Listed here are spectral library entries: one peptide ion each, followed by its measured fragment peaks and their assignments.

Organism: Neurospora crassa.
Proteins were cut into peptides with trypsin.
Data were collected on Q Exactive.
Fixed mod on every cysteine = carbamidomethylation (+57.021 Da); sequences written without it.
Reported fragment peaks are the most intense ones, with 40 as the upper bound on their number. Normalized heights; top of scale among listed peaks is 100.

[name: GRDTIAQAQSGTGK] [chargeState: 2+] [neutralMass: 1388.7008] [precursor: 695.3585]
|m/z|Abund|ion|
|---:|---:|---:|
|110.071|23||
|129.102|99|y1-H2O|
|130.087|34|y1-NH3|
|136.062|22||
|147.113|42|y1|
|152.056|11||
|186.124|29|y2-H2O|
|197.103|11|b2-NH3|
|200.103|31|int. AQ|
|204.134|100|y2|
|305.181|54|y3|
|329.156|10|b3|
|362.204|49|y4|
|431.225|18|y5-H2O|
|449.235|64|y5|
|499.264|10||
|543.285|24|b5|
|560.265|21|y6-NH3|
|586.329|10|a6|
|614.326|46|b6|
|648.324|26|y7|
|678.205|12||
|686.346|20|precursor-H2O++|
|714.397|17||
|742.383|65|b7|
|785.420|30|a8|
|813.421|47|b8|
|814.411|9||
|847.426|22|y9|
|913.488|35|a9|
|941.481|56|b9|
|942.471|10||
|1000.503|32||
|1028.522|14|b10|
|1029.502|9||
|1057.538|18|a11|
|1085.517|28|b11|
|1158.569|25|y12-H2O|
|1243.593|9|b13|
|1261.592|10||
ID confidence: confident

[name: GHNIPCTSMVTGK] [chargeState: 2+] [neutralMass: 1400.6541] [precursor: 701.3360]
|m/z|Abund|ion|
|---:|---:|---:|
|101.071|6||
|110.072|12|Imm-H|
|122.071|7||
|129.102|25|y1-H2O|
|136.075|6||
|147.113|15|y1|
|167.093|18|a2|
|173.128|16|int. VT-CO|
|175.119|18||
|178.061|19||
|195.088|100|b2|
|200.139|8||
|201.123|9|int. VT|
|204.134|10|y2|
|242.150|28||
|258.090|8|int. PC|
|258.144|10|int. VTG|
|276.155|10||
|291.120|36|b3-H2O|
|292.103|6|b3-NH3|
|305.182|21|y3|
|309.130|93|b3|
|313.187|53||
|338.183|12||
|359.138|8|int. PCT|
|389.240|13||
|394.220|14|a4|
|398.277|7||
|404.250|10|y4|
|422.214|19|b4|
|426.271|7||
|442.225|7||
|446.170|7|int. PCTS|
|460.277|27||
|501.210|9||
|577.211|11|int. PCTSM|
|622.320|6|y6|
|676.276|11|int. PCTSMV|
|980.454|43|y9|
|982.440|6||
ID confidence: confident